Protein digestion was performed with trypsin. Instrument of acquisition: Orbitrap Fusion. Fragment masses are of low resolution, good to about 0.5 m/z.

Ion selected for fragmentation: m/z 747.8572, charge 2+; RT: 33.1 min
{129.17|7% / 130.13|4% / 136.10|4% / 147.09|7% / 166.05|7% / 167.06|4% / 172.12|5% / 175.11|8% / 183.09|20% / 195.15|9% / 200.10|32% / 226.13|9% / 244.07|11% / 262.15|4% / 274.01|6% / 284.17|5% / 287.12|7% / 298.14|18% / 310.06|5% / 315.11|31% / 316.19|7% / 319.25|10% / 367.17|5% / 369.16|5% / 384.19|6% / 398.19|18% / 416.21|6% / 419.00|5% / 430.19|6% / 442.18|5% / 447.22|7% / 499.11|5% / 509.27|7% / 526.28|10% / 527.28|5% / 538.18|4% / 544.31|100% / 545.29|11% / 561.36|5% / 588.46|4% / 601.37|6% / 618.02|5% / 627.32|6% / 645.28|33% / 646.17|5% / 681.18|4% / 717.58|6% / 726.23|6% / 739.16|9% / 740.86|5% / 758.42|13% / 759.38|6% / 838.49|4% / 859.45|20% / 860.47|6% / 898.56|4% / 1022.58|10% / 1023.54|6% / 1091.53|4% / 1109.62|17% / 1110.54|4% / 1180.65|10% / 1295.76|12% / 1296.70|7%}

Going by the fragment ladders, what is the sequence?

With a charge of 2+, the precursor at m/z 747.8572 amounts to 1493.700 Da as a neutral molecule.

The y ladder begins at 19.018 (water plus a proton) and is read from the C-terminus:
y1 147.09: +128.07 = K/Q
y2 262.15: +115.06 = D
y3 319.25: +57.10 = G
y4 447.22: +127.97 = K/Q
y5 544.31: +97.09 = P
y6 645.28: +100.97 = T
y7 758.42: +113.14 = L/I
y8 859.45: +101.03 = T
y9 1022.58: +163.13 = Y
y10 1109.62: +87.04 = S
y11 1180.65: +71.03 = A
y12 1295.76: +115.11 = D
Beyond the last y ion, up to the whole peptide (MH+): 198.95 = a gap that fits A + K/Q (order open)

b ions in order from the N-terminus, measured from a proton (1.007):
b2 200.10: +199.09 = a gap that fits A + K/Q (order open)
b3 315.11: +115.01 = D

That gives {199.09}DASYTLTP(K/Q)GD(K/Q); these steps do not settle the rest. L is written for L/I.

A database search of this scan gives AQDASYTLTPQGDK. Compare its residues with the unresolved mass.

199.09: AQ, 199.096 by calculation
The whole peptide comes to 1493.700 Da, against 1493.700 measured.

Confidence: 99%
Peaks accounted for: 129.17 is y1-H2O, 136.10 is imm(Y), 147.09 is y1, 172.12 is a2, 183.09 is b2-NH3, 200.10 is b2, 244.07 is y2-H2O, 262.15 is y2, 287.12 is a3, 298.14 is b3-NH3, 315.11 is b3, 319.25 is y3, 369.16 is b4-NH3, 447.22 is y4, 526.28 is y5-H2O, 544.31 is y5, 545.29 is y5 13C, 627.32 is y6-H2O, 645.28 is y6, 646.17 is y6 13C, 739.16 is prec-H2O^2+, 758.42 is y7, 759.38 is y7 13C, 859.45 is y8, 860.47 is y8 13C, 1022.58 is y9, 1023.54 is y9 13C, 1091.53 is y10-H2O, 1109.62 is y10, 1110.54 is y10 13C, 1180.65 is y11, 1295.76 is y12, 1296.70 is y12 13C